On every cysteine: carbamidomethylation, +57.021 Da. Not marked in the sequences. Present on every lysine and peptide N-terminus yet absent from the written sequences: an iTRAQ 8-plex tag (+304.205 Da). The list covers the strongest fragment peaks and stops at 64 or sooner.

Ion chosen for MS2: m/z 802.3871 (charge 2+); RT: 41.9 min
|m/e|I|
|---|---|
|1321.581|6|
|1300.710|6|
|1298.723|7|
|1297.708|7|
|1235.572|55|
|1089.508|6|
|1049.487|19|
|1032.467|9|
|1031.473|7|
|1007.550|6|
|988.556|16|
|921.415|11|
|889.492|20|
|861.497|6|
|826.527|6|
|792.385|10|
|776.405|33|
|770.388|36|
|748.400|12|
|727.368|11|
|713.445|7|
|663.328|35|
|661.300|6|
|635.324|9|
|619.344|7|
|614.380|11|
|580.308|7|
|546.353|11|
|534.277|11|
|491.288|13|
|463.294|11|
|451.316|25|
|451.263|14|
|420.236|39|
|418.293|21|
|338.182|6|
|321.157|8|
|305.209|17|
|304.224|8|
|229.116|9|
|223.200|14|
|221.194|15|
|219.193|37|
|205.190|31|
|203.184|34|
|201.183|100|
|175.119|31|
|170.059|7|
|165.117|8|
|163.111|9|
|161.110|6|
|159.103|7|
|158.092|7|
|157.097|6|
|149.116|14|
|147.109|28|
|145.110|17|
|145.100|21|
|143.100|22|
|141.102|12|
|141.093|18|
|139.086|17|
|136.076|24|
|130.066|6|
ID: WQEEM[Oxidation]ELYR [90%]
Mods: oxidation on M5 | Chemical formula: C64[13C]7H106N17[15N]O22S | Error: -3.6 ppm | Explained intensity: 20% | Bonds covered: 7 of 8 | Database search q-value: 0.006 | Measured neutral mass: 1602.760 Da | Order not fixed by the main ion series: E4-M5
Peak annotations: 175.12 (y1), 338.18 (y2), 451.26 (y3), 580.31 (y4), 491.29 (b1), 619.34 (b2), 748.40 (b3), 158.09 (y1-NH3), 321.16 (y2-NH3), 792.39 (y6-CH4SO), 1049.49 (y8-CH4SO), 1089.51 (b6-CH4SO), 463.29 (a1), 770.39 (precursor-CH4SO 2+), 136.08 (Imm-Y)
Likely co-fragmented peptide: DNELLVYK, 2+, precursor 801.47. Ions: 451.32 (y1), 534.28 (b2), 614.38 (y2), 663.33 (b3), 713.45 (y3), 776.41 (b4), 826.53 (y4), 889.49 (b5), 988.56 (b6)

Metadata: Source organism: Homo sapiens. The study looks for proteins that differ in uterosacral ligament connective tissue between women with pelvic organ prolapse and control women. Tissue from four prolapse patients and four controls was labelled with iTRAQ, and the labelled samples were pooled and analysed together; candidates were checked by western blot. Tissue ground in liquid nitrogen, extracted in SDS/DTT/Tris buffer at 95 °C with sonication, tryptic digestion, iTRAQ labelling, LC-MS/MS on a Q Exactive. Recorded for this sample: material: uterosacral ligament connective tissue. The proteins had been digested by trypsin. MS used: Q Exactive.